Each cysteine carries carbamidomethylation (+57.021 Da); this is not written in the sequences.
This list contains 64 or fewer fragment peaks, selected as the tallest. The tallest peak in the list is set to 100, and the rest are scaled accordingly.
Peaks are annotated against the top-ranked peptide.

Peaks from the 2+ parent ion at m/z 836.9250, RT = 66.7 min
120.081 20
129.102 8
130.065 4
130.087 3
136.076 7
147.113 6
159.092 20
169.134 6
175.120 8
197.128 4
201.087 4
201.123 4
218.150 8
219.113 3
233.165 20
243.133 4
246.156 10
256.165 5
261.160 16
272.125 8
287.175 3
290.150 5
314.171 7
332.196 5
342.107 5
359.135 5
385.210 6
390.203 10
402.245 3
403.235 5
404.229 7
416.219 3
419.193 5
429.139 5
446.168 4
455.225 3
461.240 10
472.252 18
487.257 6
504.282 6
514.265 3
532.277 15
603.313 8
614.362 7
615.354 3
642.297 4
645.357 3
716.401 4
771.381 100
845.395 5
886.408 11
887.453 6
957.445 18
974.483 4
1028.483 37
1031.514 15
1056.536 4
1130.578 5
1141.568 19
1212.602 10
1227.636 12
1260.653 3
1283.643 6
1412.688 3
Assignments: 175.12 -> y1, 246.16 -> y2, 472.25 -> y4, 771.38 -> y7, 886.41 -> y8, 957.45 -> y9, 1028.48 -> y10, 1141.57 -> y11, 1212.60 -> y12, 1283.64 -> y13, 1412.69 -> y14, 261.16 -> b2, 390.20 -> b3, 461.24 -> b4, 532.28 -> b5, 645.36 -> b6, 716.40 -> b7, 455.23 -> y4-NH3, 514.27 -> b5-H2O, 233.17 -> a2, 504.28 -> a5, 201.09 -> EA internal, 243.13 -> LE internal, 256.17 -> AAI internal, 272.13 -> EAA internal, 314.17 -> LEA internal, 385.21 -> LEAA internal, 120.08 -> imm(F)
Sequence: FLEAAIAADPAMPEAR - firm
Modifications: none
Monoisotopic mass: 1671.8290 Da
Share of listed intensity explained: 65%
Cleavages seen: 11 of 15
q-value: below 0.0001
Organism: Myxococcus xanthus
Precursor neutral mass: 1671.835 Da

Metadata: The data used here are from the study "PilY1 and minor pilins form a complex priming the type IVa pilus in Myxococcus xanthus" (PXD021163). This sample is of Myxococcus xanthus DK 1622 origin. Proteolytic enzyme: trypsin. Run on Q Exactive.